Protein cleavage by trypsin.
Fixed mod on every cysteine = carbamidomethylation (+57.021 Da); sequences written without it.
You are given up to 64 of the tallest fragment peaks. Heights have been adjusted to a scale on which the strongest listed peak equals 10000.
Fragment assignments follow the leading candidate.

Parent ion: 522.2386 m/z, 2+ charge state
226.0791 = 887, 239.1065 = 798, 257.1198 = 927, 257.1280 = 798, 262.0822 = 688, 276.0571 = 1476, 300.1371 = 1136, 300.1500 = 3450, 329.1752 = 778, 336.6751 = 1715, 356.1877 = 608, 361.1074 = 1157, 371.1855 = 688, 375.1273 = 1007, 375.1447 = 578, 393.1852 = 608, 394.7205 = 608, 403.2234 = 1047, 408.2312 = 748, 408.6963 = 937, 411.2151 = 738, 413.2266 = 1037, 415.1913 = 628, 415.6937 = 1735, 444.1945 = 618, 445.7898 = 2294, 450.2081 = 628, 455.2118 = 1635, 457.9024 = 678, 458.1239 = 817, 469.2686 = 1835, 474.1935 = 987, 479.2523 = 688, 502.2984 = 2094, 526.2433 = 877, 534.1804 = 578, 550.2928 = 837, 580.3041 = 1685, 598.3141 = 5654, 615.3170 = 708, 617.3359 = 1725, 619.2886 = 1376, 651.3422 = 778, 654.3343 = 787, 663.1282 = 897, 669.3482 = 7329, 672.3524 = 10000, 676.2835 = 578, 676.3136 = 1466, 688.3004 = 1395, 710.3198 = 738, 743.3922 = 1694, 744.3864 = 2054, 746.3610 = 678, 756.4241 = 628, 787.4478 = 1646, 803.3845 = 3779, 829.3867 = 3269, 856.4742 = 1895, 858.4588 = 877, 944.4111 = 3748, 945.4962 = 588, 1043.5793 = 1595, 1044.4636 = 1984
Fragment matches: y2-H2O+ 239.1065; y2+ 257.1280; y3+ 356.1877; b3+ 375.1273; y7++ 415.1913; y4+ 469.2686; internal CAEL 474.1935; internal ELVH 479.2523; y5-H2O+ 580.3041; y5+ 598.3141; y6-H2O+ 651.3422; y6+ 669.3482; b6+ 688.3004; y7+ 829.3867; y8+ 944.4111
Peptide matches:
#1 VDCAELVHT 99%
Modifications: only the fixed ones
Bonds covered: 7 of 8
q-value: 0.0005
Precursor neutral mass: 1042.463 Da
Cleavage: one end was not made by the enzyme